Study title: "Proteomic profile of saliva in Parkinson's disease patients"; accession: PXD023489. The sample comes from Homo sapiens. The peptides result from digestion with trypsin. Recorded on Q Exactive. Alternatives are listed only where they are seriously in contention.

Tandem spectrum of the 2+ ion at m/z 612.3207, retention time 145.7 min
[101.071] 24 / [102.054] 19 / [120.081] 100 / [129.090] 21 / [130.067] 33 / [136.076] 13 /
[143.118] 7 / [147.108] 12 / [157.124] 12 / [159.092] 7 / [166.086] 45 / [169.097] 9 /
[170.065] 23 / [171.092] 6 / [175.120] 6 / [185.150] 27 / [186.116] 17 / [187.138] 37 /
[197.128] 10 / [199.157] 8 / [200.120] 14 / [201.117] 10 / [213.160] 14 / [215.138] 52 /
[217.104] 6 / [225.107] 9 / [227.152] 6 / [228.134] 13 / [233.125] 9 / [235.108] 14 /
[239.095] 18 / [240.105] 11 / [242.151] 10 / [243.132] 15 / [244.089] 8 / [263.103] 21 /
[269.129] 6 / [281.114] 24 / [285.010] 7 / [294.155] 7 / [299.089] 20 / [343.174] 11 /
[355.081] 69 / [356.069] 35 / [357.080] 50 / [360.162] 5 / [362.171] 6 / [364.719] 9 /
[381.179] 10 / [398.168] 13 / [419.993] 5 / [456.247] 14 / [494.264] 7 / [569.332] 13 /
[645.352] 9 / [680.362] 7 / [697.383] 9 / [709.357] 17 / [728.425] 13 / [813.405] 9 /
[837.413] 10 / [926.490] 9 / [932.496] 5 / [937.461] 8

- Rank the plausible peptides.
    IVENIQVFDF: high, 99%

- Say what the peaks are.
  101.071 → imm Q
102.054 → imm E
120.081 → imm F
166.086 → y1
213.160 → b2
263.103 → y2-H2O
281.114 → y2
362.171 → internal-VFD
456.247 → b4
569.332 → b5
680.362 → b6-NH3
697.383 → b6

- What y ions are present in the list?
  y1 and y2.

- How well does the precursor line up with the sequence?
  Against the calculated m/z of 612.3190, the error is +2.8 ppm.